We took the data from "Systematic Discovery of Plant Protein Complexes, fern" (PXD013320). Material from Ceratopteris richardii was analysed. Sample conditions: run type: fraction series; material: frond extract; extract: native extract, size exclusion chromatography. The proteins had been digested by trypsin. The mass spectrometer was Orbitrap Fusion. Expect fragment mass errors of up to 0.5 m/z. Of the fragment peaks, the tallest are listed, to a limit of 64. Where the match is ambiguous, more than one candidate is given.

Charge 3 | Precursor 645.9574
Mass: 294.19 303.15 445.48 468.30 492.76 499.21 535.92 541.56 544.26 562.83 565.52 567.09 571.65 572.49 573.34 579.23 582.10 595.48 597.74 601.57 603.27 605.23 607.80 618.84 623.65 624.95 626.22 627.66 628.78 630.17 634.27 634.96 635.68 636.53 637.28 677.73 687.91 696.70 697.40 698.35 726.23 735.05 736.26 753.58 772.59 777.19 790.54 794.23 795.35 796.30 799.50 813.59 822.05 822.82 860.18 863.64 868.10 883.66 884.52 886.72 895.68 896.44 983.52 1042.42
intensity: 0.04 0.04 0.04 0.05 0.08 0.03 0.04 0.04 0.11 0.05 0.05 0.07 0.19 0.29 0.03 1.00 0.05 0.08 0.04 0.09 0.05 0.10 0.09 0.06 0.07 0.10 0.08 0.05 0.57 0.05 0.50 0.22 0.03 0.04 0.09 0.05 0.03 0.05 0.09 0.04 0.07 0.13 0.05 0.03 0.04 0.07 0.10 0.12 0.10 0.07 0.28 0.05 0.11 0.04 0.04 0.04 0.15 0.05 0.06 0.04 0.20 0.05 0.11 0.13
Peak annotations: 294.19 y2 +FK, 544.26 y4 +LH, 492.76 y8²⁺, 571.65 y10²⁺ +GT, 735.05 y13²⁺ +NPD, 799.50 y14²⁺ +E, 868.10 y15²⁺ +H, 579.23 y15³⁺, 582.10 b5, 794.23 b7 +PD, 822.05 b15²⁺, 895.68 b16²⁺ +F, 790.54 y14-H2O²⁺
Top hit: NSHENPDGTTSHDLHFK
Certainty: confident
Modifications: none | Molecular formula: C81H118N26O30 | Precursor error: -0.2 ppm | Explained intensity: 37% | Bond coverage: 9 of 16 | Source protein: Laccase (KP509_34G019700, A0A8T2QJC7) | Location: 130-146 | Termini: one end was not made by the enzyme